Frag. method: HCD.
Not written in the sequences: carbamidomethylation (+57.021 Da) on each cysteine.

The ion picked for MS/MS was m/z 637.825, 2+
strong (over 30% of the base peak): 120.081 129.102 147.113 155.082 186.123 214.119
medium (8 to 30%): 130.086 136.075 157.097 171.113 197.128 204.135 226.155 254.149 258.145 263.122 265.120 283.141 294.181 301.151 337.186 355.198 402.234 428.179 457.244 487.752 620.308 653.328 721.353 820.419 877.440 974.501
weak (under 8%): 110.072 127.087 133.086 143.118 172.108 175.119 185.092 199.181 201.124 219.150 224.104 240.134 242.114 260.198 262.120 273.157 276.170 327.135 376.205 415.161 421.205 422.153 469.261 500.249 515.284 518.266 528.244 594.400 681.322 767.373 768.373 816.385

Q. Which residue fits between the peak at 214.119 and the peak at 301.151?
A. A residue mass of 87.032, that of serine (S), matches the observed gap of 87.032.

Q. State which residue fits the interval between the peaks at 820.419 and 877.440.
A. The gap equals 57.021 and corresponds to glycine (G), which has a residue mass of 57.021.

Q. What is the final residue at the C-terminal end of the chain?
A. K, that is, lysine.

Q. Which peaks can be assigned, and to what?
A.
214.119	b2
129.102	y1-H2O
120.081	immonium F
186.123	a2
147.113	y1
155.082	int(PG)
130.086	y1-NH3
294.181	y2
877.440	y7
721.353	y5
974.501	y8
457.244	y3
136.075	immonium Y
254.149	int(PGV)
620.308	y4
487.752	y8 2+
157.097	int(GV)
301.151	b3
265.120	int(TY)
258.145	int(GVT)
355.198	int(LSPG)
283.141	b3-H2O
820.419	y6
428.179	int(TYY)
273.157	a3
201.124	int(LS)
240.134	int(GVT-H2O)
681.322	int(PGVTYY)
242.114	int(SPG)
185.092	int(SP)
327.135	int(YY)
224.104	int(SPG-H2O)
127.087	int(PG-CO)
276.170	y2-H2O
421.205	int(GVTY)

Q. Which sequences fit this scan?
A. [Carbamyl]-GLSPGVTYYFK 0.99

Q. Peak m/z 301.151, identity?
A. The ion b3 gives the peak at m/z 301.151; it corresponds to the first 3 residues (GLS), charge 1+.

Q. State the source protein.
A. Fibronectin (FN1, P02751), residues 966 to 976.

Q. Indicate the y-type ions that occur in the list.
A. y1, y2, y3, y4, y5, y6, y7 and y8.